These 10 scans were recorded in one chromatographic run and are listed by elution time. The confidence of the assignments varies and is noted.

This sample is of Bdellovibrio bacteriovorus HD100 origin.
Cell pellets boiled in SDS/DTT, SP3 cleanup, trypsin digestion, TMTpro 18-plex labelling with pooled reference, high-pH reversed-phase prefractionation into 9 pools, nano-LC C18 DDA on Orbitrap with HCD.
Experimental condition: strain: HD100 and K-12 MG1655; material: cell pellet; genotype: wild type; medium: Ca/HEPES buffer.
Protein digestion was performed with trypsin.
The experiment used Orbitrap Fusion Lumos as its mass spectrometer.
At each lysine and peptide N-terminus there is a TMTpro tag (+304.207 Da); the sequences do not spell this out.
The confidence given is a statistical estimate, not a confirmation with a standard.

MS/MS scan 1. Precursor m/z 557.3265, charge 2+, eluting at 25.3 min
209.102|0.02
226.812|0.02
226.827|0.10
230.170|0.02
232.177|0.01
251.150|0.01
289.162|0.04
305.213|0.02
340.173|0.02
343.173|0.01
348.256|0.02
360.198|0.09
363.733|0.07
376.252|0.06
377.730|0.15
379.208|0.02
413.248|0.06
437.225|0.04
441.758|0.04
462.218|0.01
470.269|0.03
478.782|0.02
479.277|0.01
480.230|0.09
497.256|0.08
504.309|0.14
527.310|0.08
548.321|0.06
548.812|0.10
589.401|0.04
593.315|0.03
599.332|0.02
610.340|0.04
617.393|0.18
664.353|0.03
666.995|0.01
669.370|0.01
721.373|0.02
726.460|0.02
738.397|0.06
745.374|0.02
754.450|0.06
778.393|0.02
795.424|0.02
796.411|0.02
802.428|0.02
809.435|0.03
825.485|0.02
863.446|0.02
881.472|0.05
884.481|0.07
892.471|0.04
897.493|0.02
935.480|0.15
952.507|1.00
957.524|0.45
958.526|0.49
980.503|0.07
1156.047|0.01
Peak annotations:
289.162,y3
305.213,intact tag
343.173,y4-NH3
348.256,a1
360.198,y4
376.252,b1
377.730,b4²⁺
379.208,internal QIH
413.248,b5²⁺
441.758,b6²⁺
470.269,b7²⁺
480.230,y5-NH3
497.256,y5
504.309,b2
548.321,precursor-H2O²⁺
548.812,precursor-NH3²⁺
589.401,a3
593.315,y6-NH3
610.340,y6
617.393,b3
721.373,y7-NH3
726.460,a4
738.397,y7
754.450,b4
825.485,b5
Match: AQIHAGGR - very strong
PTMs: only the fixed ones
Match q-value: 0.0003
Precursor neutral mass: 1112.638 Da
Order taken from the database: none

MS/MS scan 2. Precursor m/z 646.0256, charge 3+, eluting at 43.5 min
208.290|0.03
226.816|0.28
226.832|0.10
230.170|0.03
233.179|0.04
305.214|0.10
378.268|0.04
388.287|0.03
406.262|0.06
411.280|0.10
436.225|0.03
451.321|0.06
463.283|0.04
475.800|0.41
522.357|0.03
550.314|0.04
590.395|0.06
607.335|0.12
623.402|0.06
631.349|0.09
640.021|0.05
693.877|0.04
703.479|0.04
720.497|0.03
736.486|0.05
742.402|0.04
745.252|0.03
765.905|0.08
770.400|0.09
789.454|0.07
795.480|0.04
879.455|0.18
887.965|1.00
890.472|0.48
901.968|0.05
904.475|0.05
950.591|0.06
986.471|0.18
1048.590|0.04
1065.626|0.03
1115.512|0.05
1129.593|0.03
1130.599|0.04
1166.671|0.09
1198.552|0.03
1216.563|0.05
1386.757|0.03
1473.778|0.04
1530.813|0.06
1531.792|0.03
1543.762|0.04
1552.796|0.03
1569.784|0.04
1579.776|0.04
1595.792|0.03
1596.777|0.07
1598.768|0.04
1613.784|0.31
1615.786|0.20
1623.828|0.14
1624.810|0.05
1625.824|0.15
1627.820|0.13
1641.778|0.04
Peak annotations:
305.214,intact tag
378.268,a1
406.262,b1
411.280,y4²⁺
463.283,b2
475.800,y5²⁺
550.314,b3
590.395,y2-NH3
607.335,b4
640.021,precursor-H2O³⁺
693.877,y9²⁺
703.479,y3-NH3
720.497,y3
742.402,a5
765.905,y11²⁺
770.400,b5
950.591,y5
986.471,b7
1048.590,y6-NH3
1065.626,y6
1115.512,b8
1166.671,y7
1198.552,b9-H2O
1216.563,b9
1386.757,y9
1473.778,y10
1530.813,y11
Match: TGSGYTDETLKR - very strong
PTMs: only the fixed ones
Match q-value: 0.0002
Precursor neutral mass: 1935.055 Da
Order taken from the database: L10-R12

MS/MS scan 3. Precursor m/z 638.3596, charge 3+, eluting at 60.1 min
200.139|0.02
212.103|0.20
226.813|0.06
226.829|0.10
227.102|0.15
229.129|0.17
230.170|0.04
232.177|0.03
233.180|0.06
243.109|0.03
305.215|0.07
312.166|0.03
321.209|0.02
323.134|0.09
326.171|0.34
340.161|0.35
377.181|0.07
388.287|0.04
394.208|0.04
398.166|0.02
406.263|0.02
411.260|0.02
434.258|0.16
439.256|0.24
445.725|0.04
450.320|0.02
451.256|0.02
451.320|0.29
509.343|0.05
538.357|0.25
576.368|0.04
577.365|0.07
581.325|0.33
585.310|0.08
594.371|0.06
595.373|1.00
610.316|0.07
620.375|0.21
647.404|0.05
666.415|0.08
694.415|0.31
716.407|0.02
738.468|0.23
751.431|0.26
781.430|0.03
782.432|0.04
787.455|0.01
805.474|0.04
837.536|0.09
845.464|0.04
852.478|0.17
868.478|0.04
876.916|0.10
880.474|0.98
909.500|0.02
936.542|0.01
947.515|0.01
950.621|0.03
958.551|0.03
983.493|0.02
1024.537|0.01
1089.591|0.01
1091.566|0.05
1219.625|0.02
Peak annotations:
212.103,internal PN
227.102,internal EP
243.109,internal NQ
305.215,intact tag
340.161,internal PNQ
398.166,internal GEPN
406.263,a1
434.258,b1
451.320,y1
538.357,y2
577.365,y3-H2O
581.325,b2
595.373,y3
666.415,a3
694.415,b3
751.431,b4
805.474,y5-NH3
852.478,a5
880.474,b5
936.542,y6
1091.566,b7
1219.625,b8
Match: EFIGEPNQVGSK - very strong
PTMs: only the fixed ones
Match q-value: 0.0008
Precursor neutral mass: 1912.057 Da
Order taken from the database: none

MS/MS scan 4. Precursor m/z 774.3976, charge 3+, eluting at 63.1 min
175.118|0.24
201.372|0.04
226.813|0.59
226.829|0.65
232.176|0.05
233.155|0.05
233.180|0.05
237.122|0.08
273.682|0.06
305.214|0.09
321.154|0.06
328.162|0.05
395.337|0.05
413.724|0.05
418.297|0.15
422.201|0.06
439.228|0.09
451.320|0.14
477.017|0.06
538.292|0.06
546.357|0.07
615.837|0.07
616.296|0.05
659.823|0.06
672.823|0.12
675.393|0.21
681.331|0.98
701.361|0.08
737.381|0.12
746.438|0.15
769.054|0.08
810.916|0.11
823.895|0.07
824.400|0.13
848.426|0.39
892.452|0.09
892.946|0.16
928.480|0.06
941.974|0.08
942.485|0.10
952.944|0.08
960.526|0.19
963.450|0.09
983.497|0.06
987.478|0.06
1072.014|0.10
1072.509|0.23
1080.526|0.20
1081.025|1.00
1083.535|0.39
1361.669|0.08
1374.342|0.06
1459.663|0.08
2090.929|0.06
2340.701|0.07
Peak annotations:
175.118,y1
305.214,intact tag
321.154,y2-NH3
418.297,b1
422.201,y3-NH3
439.228,y3
538.292,y4
546.357,b2
615.837,b8²⁺
672.823,y10-NH3²⁺
675.393,b3
681.331,y10²⁺
701.361,y5
737.381,b10²⁺
746.438,b4
810.916,b11²⁺
823.895,y13²⁺
824.400,y13²⁺ 13C
848.426,y6
892.452,b12²⁺
892.946,b12²⁺ 13C
941.974,b13²⁺
960.526,b6
963.450,y7
983.497,b14-H2O²⁺
1361.669,y10
1459.663,y11-NH3
Match: IQEAVDNRQDFYVTYR - very strong
PTMs: only the fixed ones
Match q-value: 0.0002
Precursor neutral mass: 2320.171 Da
Order taken from the database: V5-D6, N7-R8, T14-Y15

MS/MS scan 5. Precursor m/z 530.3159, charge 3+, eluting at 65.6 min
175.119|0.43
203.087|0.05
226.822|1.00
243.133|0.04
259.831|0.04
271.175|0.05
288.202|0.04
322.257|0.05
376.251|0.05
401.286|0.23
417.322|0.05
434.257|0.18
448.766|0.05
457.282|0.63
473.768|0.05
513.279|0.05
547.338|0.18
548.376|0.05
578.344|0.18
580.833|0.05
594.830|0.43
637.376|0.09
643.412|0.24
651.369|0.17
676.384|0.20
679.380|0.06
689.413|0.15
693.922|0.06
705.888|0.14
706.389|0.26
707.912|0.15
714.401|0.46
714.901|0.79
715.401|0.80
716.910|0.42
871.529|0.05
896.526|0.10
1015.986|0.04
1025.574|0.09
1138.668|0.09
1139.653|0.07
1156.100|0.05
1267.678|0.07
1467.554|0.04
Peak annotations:
175.119,y1
243.133,internal LE
271.175,y2-NH3
288.202,y2
401.286,y3
434.257,b1
448.766,y7-NH3²⁺
457.282,y7²⁺
473.768,b5²⁺
513.279,internal LENR
547.338,b2
578.344,y9²⁺
594.830,b7²⁺
643.412,y5
651.369,b8²⁺
676.384,b3
707.912,b9²⁺
896.526,y7-NH3
1025.574,y8-NH3
Match: ELENRLELLR - very strong
PTMs: only the fixed ones
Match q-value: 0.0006
Precursor neutral mass: 1587.926 Da
Order taken from the database: N4-R5, L6-E7

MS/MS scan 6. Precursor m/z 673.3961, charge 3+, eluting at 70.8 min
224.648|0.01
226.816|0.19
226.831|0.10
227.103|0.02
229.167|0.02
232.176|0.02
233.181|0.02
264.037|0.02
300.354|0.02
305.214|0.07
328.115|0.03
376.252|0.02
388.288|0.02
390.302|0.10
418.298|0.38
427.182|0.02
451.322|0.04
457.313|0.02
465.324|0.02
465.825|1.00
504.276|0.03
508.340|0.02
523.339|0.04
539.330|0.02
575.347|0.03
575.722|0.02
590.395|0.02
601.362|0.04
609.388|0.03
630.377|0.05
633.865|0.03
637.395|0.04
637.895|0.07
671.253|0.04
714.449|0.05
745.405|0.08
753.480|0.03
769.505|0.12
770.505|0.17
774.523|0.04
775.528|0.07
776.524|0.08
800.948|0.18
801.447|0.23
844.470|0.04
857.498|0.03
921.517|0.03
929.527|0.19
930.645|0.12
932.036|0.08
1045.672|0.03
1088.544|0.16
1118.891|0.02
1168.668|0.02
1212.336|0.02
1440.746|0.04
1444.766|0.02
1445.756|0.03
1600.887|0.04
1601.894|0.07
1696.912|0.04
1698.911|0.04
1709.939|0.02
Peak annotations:
305.214,intact tag
328.115,internal PDD
390.302,a1
418.298,b1
427.182,internal PDDV
457.313,y5-NH3²⁺
465.825,y5²⁺
523.339,y6²⁺
590.395,y2-NH3
630.377,b3
637.395,y8²⁺
671.253,internal PDDVED
745.405,b4
800.948,y11²⁺
801.447,y11²⁺ 13C
844.470,b5
930.645,y5
1045.672,y6
1088.544,b7
1600.887,y11
1601.894,y11 13C
Match: LPDDVEDPLIKR - very strong
PTMs: only the fixed ones
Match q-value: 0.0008
Precursor neutral mass: 2017.166 Da
Order taken from the database: P2-D3, P8-R12

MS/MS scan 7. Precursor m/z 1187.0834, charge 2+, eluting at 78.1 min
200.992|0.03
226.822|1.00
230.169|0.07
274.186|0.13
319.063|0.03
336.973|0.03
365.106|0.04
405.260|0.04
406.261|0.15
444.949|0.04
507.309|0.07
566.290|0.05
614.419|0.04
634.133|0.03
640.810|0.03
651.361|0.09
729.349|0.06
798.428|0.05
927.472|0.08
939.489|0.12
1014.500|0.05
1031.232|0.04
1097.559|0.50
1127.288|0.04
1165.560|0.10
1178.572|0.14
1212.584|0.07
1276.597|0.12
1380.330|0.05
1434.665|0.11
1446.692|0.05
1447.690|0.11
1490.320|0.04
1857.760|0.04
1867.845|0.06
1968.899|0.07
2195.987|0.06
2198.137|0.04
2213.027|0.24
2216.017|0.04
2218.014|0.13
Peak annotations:
274.186,y2
406.261,b1
507.309,b2
566.290,y4
651.361,b4
729.349,y5
798.428,b5
927.472,b6
939.489,y7
1014.500,b7
1097.559,y9
1178.572,precursor-NH3²⁺
1212.584,y10
1276.597,b9
1434.665,b11
1446.692,y12
Match: TTGSFESFDGTPIYYEVR - very strong
PTMs: only the fixed ones
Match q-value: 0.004
Precursor neutral mass: 2372.152 Da
Order taken from the database: G3-S4, G10-T11, P12-I13, Y15-E16, V17-R18

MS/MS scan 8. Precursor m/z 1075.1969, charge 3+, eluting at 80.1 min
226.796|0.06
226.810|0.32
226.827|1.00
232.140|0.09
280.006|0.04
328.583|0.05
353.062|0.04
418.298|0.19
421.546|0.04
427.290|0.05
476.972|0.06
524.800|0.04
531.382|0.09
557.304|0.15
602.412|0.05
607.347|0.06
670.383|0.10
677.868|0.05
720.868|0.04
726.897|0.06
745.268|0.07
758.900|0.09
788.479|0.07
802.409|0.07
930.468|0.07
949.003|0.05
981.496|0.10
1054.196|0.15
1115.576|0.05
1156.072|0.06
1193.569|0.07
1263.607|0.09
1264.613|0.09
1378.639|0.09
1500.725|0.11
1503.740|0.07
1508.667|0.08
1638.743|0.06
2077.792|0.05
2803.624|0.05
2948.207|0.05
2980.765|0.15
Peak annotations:
232.140,y2
557.304,y5
607.347,b6²⁺
670.383,y6
758.900,b9²⁺
802.409,b10²⁺
930.468,y8
1263.607,y11
1264.613,y11 13C
1378.639,y12
Match: KGSM(ox)NASTDSLEDAFDMELPVEGR - strong
PTMs: oxidation on M4
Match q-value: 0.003
Precursor neutral mass: 3222.569 Da
Order taken from the database: K1-A6, S7-D9, L11-E12, A14-D16, M17-E18, P20-E22, G23-R24

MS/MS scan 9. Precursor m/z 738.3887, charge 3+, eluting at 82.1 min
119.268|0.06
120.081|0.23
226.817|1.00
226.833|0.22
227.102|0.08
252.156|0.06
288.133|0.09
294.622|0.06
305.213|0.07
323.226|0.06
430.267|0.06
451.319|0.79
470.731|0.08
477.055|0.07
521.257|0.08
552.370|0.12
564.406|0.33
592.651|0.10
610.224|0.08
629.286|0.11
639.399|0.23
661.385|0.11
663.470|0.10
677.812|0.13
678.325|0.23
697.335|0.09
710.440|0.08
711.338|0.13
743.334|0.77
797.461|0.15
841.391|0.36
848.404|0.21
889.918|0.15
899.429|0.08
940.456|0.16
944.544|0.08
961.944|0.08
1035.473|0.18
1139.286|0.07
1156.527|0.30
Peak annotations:
120.081,immonium F
305.213,intact tag
451.319,y1
552.370,y2
639.399,y3
678.325,b3
710.440,y4
797.461,y5
841.391,b4
940.456,b5
944.544,y6
1156.527,b7
Match: EEDYVTDIFSASTK - weak; or EEDYVTDLFSASTK - weak
The sequence fits with Ile and with Leu.
Precursor neutral mass: 2212.144 Da

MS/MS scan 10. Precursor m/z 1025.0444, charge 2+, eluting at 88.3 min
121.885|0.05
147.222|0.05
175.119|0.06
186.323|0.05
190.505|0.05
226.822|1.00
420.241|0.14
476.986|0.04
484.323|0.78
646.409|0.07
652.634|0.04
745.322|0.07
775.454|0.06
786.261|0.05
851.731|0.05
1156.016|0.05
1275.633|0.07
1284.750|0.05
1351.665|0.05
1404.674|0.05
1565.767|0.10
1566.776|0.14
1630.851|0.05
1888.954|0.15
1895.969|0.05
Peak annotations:
175.119,y1
420.241,b1
484.323,y4
646.409,b3
775.454,b4
1351.665,b9
1565.767,b11
1566.776,b11 13C
Match: DLLESWSSEVDPVLR - strong
PTMs: only the fixed ones
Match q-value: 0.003
Precursor neutral mass: 2048.074 Da
Order taken from the database: S5-E9, V10-D11, P12-L14